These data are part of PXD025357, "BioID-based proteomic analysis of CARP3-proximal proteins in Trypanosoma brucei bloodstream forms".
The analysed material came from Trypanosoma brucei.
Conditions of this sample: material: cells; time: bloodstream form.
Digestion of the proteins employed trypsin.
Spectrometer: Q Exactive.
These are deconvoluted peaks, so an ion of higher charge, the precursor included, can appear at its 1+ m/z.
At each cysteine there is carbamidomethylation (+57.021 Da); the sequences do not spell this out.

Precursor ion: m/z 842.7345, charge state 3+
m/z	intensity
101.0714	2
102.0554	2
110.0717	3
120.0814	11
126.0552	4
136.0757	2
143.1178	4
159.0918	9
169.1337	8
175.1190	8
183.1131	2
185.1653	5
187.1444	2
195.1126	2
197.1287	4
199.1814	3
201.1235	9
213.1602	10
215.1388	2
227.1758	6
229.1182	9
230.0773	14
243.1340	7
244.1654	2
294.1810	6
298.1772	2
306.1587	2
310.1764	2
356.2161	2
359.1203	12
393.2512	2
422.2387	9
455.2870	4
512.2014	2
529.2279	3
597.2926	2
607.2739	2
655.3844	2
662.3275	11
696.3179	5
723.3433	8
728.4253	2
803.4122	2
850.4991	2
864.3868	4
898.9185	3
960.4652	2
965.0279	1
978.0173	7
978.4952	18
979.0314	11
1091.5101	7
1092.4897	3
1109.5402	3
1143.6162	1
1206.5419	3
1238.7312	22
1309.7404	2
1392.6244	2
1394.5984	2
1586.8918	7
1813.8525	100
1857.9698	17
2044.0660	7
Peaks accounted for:
y1 +R 175.1190
y2 +M 306.1587
y5 +QEV 662.3275
y7 +SD 864.3868
y9 +LN 1091.5101
y10 +D 1206.5419
y11 +W 1392.6244
y15 1813.8525
b2 +DN 230.0773
b3 +E 359.1203
b5 +LG 529.2279
y15-17(2+) 898.9185
b5-17 512.2014
b7-17 696.3179
internal-PV-28 169.1337
internal-PP 195.1126
internal-PV 197.1287
internal-DL-28 201.1235
internal-EL-28 215.1388
internal-DL 229.1182
internal-EL 243.1340
internal-PPV 294.1810
internal-PPVQ 422.2387
internal-PPVQWD 723.3433
Imm-Q 101.0714
Imm-E 102.0554
Imm-W 159.0918
Putative peptide: DNELGLAPPVQWDLNSDQEVMR (near certain)
Modifications: none | Elemental formula: C108H168N30O38S | Precursor error: -1.6 ppm | Intensity explained: 58% | Protein: Proteasome regulatory ATPase subunit 1 (Tb07.22O10.570, D6XKG7) | Location: 71-92